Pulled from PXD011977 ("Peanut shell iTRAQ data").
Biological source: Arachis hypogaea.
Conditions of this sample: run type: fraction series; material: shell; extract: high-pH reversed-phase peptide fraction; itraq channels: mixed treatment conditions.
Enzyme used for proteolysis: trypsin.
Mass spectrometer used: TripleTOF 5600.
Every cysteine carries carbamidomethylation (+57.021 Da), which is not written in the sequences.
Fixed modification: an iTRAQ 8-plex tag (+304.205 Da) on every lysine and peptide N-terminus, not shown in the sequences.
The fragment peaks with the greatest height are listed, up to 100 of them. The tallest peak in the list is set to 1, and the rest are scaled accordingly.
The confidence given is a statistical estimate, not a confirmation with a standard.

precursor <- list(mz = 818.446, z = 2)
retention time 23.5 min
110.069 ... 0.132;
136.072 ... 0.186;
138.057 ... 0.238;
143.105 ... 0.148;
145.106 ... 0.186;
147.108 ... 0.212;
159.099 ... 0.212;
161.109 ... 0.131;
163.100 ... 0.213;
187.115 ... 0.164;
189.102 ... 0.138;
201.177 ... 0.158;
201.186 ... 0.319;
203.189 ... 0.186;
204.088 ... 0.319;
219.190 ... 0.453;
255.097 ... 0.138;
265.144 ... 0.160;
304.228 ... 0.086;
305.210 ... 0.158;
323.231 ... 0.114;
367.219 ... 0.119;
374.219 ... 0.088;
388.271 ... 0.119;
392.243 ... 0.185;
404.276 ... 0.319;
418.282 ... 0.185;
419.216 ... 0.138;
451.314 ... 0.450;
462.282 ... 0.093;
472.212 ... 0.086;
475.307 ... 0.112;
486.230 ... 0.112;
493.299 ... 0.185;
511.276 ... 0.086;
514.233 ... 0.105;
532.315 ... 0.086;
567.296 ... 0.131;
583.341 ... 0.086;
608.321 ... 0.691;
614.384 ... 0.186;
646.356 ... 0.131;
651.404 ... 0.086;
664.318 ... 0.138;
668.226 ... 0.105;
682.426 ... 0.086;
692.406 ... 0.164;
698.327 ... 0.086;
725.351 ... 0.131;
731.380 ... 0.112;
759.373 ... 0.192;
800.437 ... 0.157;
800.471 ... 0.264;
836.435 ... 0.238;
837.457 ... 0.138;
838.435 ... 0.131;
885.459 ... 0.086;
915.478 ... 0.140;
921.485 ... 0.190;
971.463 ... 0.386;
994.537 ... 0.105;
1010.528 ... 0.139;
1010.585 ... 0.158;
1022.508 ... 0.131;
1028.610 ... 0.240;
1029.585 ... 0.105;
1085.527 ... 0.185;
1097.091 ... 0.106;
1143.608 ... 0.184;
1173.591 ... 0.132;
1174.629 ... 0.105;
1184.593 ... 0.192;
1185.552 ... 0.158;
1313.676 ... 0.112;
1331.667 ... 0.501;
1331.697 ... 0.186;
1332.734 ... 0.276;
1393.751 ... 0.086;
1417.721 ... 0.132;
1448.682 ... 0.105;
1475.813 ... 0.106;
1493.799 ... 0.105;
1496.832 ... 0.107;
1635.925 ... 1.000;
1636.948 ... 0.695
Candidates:
#1 STN[+0.9840]LDWYK, 99%
Modifications: deamidation on N3
Elemental formula: C61[13C]14H114N16[15N]2O22
Monoisotopic mass: 1634.8765 Da
Matched intensity: 18%
Backbone bonds with an ion: 7 of 7
Stretches of unproven order: none
Fragment annotation:
y1+: 451.314
y2+: 614.384
y3+: 800.471
y4+: 915.478
y6+: 1143.608
b1+: 392.243
b2+: 493.299
b3+: 608.321
b5+: 836.435
b6+: 1022.508
b7+: 1185.552